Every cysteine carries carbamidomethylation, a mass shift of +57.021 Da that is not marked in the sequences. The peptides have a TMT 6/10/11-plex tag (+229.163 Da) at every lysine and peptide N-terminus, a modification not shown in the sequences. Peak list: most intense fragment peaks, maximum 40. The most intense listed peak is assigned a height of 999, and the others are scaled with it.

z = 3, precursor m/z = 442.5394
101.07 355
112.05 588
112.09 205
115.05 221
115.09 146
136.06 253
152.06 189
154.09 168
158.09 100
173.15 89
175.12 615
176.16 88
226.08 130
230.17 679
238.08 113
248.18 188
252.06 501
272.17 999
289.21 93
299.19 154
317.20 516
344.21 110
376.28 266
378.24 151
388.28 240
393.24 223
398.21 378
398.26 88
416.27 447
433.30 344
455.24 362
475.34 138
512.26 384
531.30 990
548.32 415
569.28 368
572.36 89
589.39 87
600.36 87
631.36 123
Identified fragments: 101.07 -> immonium Q, 112.09 -> immonium R-NH3, 115.05 -> internal GG, 158.09 -> y1-NH3, 175.12 -> y1, 230.17 -> intact tag, 272.17 -> y2, 289.21 -> a1, 317.20 -> b1, 388.28 -> a2, 398.21 -> y4-H3PO4, 398.26 -> b2-H2O, 416.27 -> b2, 455.24 -> y5-H3PO4, 512.26 -> y6-H3PO4, 531.30 -> b3, 569.28 -> y7-H3PO4
Proposed sequence: SVDQGGGGS(ph)PR
Conf.: 0.99
PTMs: phosphorylation on S9
Chemical formula: C47[13C]4H86N16[15N]O22P
Mass error: -0.9 ppm
Explained intensity: 60%
Bond coverage: 5 of 10
Source protein: Ubiquitin carboxyl-terminal hydrolase 24 (USP24, Q9UPU5)
Location: 1935-1945

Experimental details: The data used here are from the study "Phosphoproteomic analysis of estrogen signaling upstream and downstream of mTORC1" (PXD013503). The biological material was derived from Homo sapiens. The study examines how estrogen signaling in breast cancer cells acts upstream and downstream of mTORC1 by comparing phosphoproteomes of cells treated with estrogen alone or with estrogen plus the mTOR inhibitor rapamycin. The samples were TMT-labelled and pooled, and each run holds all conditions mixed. Sample details: strain: MCF-7; material: cells; mixed conditions: estrogen; estrogen plus rapamycin. MS/MS acquired on Q Exactive.